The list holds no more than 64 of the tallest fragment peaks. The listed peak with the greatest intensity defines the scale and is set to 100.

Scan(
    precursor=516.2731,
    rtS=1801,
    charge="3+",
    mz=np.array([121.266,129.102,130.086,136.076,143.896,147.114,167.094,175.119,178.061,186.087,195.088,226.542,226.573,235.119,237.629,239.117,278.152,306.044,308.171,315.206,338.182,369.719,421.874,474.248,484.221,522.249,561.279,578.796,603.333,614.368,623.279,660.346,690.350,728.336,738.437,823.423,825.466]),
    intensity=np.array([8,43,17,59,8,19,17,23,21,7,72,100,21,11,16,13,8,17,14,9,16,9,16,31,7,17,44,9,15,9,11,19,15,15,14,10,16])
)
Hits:
- GHIEEGVSPHIIMK (very strong)
Molecular formula: C68H111N19O20S | Calculated monoisotopic mass: 1545.7973 Da | Precursor error: +0.1 ppm | Share of listed intensity explained: 34%
Assignments: 147.114: y1 +K, 278.152: y2 +M, 738.437: y6, 369.719: y6++, 825.466: y7 +S, 195.088: b2 +GH, 308.171: b3 +I, 623.279: b6 +EEG, 522.249: b10++, 578.796: b11++ +I, 129.102: y1-H2O, 130.086: y1-NH3, 167.094: a2

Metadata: The origin of the sample is Fomitopsis pinicola. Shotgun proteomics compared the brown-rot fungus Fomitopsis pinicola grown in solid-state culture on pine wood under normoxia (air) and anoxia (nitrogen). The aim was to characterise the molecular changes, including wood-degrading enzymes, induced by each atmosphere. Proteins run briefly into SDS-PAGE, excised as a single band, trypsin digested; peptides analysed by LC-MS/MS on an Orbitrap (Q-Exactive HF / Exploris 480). Digestion: trypsin. Spectra from Orbitrap Exploris 480.